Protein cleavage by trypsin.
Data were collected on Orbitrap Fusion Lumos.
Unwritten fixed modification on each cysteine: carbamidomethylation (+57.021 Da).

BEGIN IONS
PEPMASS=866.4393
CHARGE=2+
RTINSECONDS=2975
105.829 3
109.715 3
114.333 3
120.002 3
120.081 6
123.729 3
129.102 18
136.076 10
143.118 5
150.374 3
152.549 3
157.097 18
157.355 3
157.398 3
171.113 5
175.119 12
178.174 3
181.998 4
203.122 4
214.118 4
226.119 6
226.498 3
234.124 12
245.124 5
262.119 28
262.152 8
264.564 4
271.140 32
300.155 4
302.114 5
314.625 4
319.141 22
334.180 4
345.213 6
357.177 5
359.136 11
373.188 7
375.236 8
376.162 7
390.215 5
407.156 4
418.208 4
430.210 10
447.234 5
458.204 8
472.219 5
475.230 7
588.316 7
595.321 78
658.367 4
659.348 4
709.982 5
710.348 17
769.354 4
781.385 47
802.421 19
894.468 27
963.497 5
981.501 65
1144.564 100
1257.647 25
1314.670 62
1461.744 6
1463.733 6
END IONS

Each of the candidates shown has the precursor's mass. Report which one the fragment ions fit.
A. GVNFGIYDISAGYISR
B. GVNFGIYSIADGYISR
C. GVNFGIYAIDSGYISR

The answer is B.

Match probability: 99%
Interpreted peaks:
175.12  y1
262.15  y2
375.24  y3
595.32  y5
710.35  y6
781.39  y7
894.47  y8
981.50  y9
1144.56  y10
1257.65  y11
1314.67  y12
1461.74  y13
157.10  b2
271.14  b3
418.21  b4
475.23  b5
588.32  b6
245.12  y2-NH3
963.50  y9-H2O
458.20  b5-NH3
129.10  a2
390.22  a4
447.23  a5
143.12  int GI-CO
171.11  int GI
214.12  int VN
234.12  int NF-CO
262.12  int NF
300.16  int IAD
319.14  int NFG
357.18  int IADG
407.16  int ADGY
120.08  imm F
136.08  imm Y